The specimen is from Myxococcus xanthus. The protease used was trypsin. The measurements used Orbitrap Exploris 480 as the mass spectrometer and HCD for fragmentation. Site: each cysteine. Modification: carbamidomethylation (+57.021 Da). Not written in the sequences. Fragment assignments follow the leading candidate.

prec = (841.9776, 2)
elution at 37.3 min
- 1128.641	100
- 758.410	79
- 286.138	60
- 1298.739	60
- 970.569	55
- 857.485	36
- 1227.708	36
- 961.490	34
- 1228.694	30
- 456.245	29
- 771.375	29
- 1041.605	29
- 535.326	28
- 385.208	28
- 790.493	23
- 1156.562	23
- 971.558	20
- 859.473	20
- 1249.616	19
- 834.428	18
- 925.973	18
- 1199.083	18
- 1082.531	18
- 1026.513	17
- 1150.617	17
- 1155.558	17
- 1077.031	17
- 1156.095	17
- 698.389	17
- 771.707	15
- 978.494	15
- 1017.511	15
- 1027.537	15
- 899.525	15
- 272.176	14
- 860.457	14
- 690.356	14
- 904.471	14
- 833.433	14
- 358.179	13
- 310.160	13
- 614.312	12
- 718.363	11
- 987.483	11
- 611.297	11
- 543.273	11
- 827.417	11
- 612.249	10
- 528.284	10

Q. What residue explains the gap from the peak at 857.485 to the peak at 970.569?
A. Observed 113.084, residue mass 113.084, matched to leucine or isoleucine (L/I).

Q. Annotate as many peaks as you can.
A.
ion	m/z
b3	286.138
b4	385.208
b5	456.245
y7	758.410
y8	857.485
y9	970.569
y10	1041.605
y11	1128.641
b13-NH3	1150.617
y12	1227.708
y13	1298.739

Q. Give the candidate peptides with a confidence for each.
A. DLGVAVSALVGNAELVR - confident

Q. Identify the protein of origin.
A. RNA-binding transcriptional accessory protein (BHS09_06870, A0AAE6FWL5), residues 574 to 590; it is shared, with other genes numbering 1.

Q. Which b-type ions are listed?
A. b3, b4 and b5.

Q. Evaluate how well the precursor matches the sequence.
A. m/z calculated: 841.9754. Resulting error: +2.6 ppm.

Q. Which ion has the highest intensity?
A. m/z 1128.641 is due to y11, that is, the last 11 residues (SALVGNAELVR), charge 1+.